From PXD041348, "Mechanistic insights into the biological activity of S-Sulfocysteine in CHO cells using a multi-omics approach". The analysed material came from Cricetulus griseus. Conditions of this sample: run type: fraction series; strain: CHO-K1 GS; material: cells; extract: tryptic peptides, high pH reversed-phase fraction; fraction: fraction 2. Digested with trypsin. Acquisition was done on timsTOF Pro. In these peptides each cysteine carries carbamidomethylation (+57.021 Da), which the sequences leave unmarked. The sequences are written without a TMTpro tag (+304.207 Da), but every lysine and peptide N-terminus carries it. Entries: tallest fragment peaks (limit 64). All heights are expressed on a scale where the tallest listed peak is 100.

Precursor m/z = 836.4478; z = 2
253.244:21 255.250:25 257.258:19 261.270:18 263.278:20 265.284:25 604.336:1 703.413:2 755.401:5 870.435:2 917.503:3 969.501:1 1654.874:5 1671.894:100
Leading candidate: GGNAVVDGCSK
Assignment confidence: high
Mods: only the fixed ones; Precursor error: -5.8 ppm; Cleavages seen: 4 of 10; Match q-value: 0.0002
Assignments: 604.34 b4, 703.41 b5, 755.40 y4, 870.44 y5, 917.50 b7, 969.50 y6, 1671.89 precursor